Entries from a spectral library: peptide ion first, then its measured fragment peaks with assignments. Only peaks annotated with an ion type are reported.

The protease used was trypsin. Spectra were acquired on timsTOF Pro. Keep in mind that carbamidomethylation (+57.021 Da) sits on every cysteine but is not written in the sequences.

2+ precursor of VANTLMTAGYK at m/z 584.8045
310.176 (12) [y2+]
367.199 (27) [y3+]
368.196 (21) [b4-H2O+]
438.234 (54) [y4+]
490.746 (22) [y9-H2O++]
539.279 (55) [y5+]
652.310 (30) [y6-H2O+]
670.324 (74) [y6+]
783.408 (100) [y7+]
998.503 (9) [y9+]
1052.515 (17) [y10-NH3+]
1069.536 (74) [y10+]
Probability: 99%

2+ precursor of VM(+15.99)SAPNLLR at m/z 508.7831
212.104 (2) [int(PN)]
247.112 (3) [b2+]
270.146 (1) [b3-CH4SO+]
316.134 (4) [b3-H2O+]
325.188 (14) [int(PNL)]
341.182 (1) [b4-CH4SO+]
384.261 (3) [y3-NH3+]
396.221 (2) [int(APNL)]
401.287 (7) [y3+]
438.272 (3) [int(PNLL)]
476.784 (2) [p-CH4SO++]
498.302 (6) [y4-NH3+]
515.329 (13) [y4+]
552.275 (2) [b6-CH4SO+]
595.355 (21) [y5-NH3+]
612.383 (86) [y5+]
666.392 (3) [y6-NH3+]
683.420 (28) [y6+]
752.436 (11) [y7-H2O+]
770.451 (100) [y7+]
853.492 (26) [y8-CH4SO+]
917.483 (5) [y8+]
Probability: 99%

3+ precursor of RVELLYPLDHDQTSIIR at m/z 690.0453
385.221 (2) [b3+]
488.322 (4) [y4+]
498.301 (5) [b4+]
534.266 (2) [y9-NH3++]
578.255 (3) [int(PLDHD)]
583.388 (4) [a5+]
589.364 (6) [y5+]
611.388 (10) [b5+]
618.839 (7) [b10++]
676.353 (3) [b11++]
700.404 (1) [y6-NH3+]
717.424 (13) [y6+]
746.458 (9) [a6+]
757.427 (1) [b6-NH3+]
774.448 (24) [b6+]
781.913 (1) [b13-H2O++]
832.452 (19) [y7+]
842.448 (2) [y14++]
948.007 (2) [y16-NH3++]
956.592 (4) [a8+]
969.513 (15) [y8+]
984.595 (2) [b8+]
1084.547 (7) [y9+]
1099.615 (9) [b9+]
1294.673 (12) [y11+]
1457.731 (3) [y12+]
1479.757 (6) [b12+]
1667.840 (3) [b14+]
2068.119 (100) [p+]
Probability: 99%

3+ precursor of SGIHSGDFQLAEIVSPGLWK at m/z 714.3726
268.165 (3) [int(PGL)]
314.171 (3) [int(LAE)]
316.161 (2) [y2-NH3+]
333.194 (9) [y2+]
395.204 (2) [b4+]
397.147 (3) [int(HSGD)]
454.245 (5) [int(PGLW)]
482.235 (4) [b5+]
503.296 (7) [y4+]
513.241 (3) [b10-NH3++]
557.272 (9) [b11++]
600.351 (67) [y5+]
654.283 (30) [b7+]
687.383 (59) [y6+]
773.356 (6) [a8+]
783.341 (7) [b8-H2O+]
786.450 (75) [y7+]
801.351 (37) [b8+]
899.532 (34) [y8+]
901.417 (7) [a9+]
911.404 (9) [b9-H2O+]
929.411 (100) [b9+]
1010.562 (2) [y9-H2O+]
1014.500 (5) [a10+]
1025.469 (4) [b10-NH3+]
1028.575 (46) [y9+]
1042.497 (52) [b10+]
1081.603 (3) [y10-H2O+]
1099.609 (25) [y10+]
1113.535 (15) [b11+]
1212.697 (7) [y11+]
1242.576 (35) [b12+]
Probability: 99%